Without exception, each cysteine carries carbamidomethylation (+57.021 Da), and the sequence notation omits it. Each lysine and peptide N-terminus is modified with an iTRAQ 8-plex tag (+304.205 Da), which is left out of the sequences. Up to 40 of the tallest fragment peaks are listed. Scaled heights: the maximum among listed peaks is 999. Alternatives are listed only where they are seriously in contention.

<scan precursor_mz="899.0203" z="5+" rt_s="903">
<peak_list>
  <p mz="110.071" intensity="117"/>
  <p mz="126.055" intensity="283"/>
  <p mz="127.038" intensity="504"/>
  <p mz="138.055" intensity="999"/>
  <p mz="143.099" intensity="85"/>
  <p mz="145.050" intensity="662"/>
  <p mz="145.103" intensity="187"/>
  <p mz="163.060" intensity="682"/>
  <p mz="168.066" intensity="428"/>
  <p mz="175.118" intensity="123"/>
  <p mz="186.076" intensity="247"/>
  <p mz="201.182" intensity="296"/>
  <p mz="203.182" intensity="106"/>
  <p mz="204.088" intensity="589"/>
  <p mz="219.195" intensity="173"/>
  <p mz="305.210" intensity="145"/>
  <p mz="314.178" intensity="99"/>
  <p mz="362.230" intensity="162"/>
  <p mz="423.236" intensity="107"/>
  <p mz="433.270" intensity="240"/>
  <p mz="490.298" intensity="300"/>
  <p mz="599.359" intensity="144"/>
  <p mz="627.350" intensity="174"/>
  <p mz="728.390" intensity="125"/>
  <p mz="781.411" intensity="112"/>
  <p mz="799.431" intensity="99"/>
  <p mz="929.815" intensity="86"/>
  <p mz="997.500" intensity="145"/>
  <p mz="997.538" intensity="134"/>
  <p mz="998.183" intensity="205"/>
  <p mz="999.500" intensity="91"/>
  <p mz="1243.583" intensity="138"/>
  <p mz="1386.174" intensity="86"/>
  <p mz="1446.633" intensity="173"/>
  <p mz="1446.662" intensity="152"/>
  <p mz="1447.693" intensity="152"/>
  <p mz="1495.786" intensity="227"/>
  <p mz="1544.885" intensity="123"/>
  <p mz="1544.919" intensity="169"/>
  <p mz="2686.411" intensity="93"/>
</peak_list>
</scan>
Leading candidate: GAGHTAAELKPN(+1702.58)ESYVMFTR at M+1
Estimated confidence: probable
Could also be: -
PTMs: an N-glycan of composition HexNAc2Hex8 on N12
Formula: C173[13C]14H301N35[15N]2O86S
Calculated monoisotopic mass: 4489.0448 Da
Backbone bonds with an ion: 10 of 19
Measured neutral mass: 4490.065 Da (M+1 peak)
Ions assigned:
- HexNAc fragment oxonium, 138.055
- HexNAc oxonium, 204.088
- HexNAc-2H2O oxonium, 168.066
- b_3, 490.298
- HexNAc-H2O oxonium, 186.076
- b_2, 433.270
- Y1 2+, 1495.786
- b_4, 627.350
- b_1, 362.230
- whole tag, 305.210
- y_10, 1243.583
- Y1 3+, 997.538
- b_5, 728.390
- y_1, 175.118
- b_10, 1544.885
- immonium H, 110.071
- b_6-H2O, 781.411
- y_3, 423.236
- b_4 2+, 314.178
- b_6, 799.431
- b_8, 999.500
- Y0 3+, 929.815

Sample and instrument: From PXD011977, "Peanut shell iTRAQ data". Species sampled: Arachis hypogaea. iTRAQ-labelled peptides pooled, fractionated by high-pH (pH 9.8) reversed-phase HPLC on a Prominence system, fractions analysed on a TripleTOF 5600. The proteins had been digested by trypsin. Spectra were acquired on TripleTOF 5600.